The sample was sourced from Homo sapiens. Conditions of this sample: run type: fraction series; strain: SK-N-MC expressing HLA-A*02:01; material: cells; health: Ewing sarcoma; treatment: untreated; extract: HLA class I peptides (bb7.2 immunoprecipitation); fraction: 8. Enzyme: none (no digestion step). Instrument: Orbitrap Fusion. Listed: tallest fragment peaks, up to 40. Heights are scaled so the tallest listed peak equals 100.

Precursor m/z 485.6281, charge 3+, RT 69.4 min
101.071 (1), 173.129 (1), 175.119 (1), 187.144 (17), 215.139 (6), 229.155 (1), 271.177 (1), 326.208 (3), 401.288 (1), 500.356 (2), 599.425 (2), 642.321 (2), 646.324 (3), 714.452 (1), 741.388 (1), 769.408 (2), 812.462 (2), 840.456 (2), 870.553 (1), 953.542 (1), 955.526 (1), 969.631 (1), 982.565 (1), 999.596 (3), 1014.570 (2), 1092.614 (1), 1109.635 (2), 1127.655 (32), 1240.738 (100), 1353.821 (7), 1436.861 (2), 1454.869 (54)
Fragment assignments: 401.288 y(3)+ +IRL, 500.356 y(4)+ +V, 599.425 y(5)+ +V, 714.452 y(6)+ +D, 870.553 y(7)+ +R, 999.596 y(8)+ +E, 1127.655 y(9)+ +Q, 1240.738 y(10)+ +I, 1353.821 y(11)+ +L, 215.139 b(2)+ +TL, 955.526 b(8)+, 271.177 y(2)-NH3+, 982.565 y(8)-NH3+, 1109.635 y(9)-H2O+, 187.144 a(2)+, 1454.869 prec+, 101.071 immonium Q
Possible peptides:
1. TLIQERDVVIRL - 0.99
PTMs: none | Chemical formula: C64H115N19O19 | Calculated monoisotopic mass: 1453.8617 Da | Error: +0.6 ppm | Matched intensity: 90% | Cleavages seen: 9 of 11 | Stretches of unproven order: I10-L12